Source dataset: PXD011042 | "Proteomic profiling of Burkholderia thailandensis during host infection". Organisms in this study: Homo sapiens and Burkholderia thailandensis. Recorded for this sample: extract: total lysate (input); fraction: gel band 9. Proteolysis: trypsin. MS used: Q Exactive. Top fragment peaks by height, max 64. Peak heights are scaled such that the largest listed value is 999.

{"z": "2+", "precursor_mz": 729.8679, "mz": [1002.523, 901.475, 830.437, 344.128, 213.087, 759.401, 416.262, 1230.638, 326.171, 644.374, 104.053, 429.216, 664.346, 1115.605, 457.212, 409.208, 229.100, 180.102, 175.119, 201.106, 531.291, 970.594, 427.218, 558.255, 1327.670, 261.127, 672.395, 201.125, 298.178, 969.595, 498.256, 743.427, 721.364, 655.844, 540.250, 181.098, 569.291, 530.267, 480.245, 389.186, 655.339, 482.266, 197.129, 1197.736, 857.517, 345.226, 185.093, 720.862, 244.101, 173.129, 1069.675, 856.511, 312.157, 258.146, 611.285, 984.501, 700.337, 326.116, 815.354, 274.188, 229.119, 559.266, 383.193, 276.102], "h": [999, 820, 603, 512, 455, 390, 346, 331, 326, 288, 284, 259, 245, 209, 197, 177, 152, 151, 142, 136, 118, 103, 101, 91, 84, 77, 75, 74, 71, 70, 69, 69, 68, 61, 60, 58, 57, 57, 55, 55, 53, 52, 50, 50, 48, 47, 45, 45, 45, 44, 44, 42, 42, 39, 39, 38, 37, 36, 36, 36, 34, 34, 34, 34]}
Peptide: MPDLTAADLDAAVR (99%)
Modified residues: none
Molecular formula: C61H103N17O22S
Monoisotopic mass: 1457.7184 Da
Precursor error: +1.9 ppm
Explained intensity: 83%
Cleavages seen: 13 of 13
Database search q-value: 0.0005
Explained peaks: 1002.523 = y10, 901.475 = y9, 830.437 = y8, 344.128 = b3, 213.087 = internal-PD, 759.401 = y7, 416.262 = y4, 1230.638 = y12, 326.171 = internal-PDL, 644.374 = y6, 104.053 = imm M, 429.216 = a4, 664.346 = y13 2+, 1115.605 = y11, 457.212 = b4, 229.100 = b2, 175.119 = y1, 201.106 = a2, 531.291 = y5, 427.218 = internal-PDLT, 558.255 = b5, 201.125 = internal-DL-CO, 498.256 = internal-PDLTA, 721.364 = precursor-H2O 2+ iso1, 655.844 = y13-H2O 2+ iso1, 540.250 = b5-H2O, 569.291 = internal-PDLTAA, 530.267 = a5, 655.339 = y13-H2O 2+, 345.226 = y3, 185.093 = internal-PD-CO, 720.862 = precursor-H2O 2+, 611.285 = b6-H2O, 700.337 = b7, 326.116 = b3-H2O, 815.354 = b8, 274.188 = y2, 229.119 = internal-DL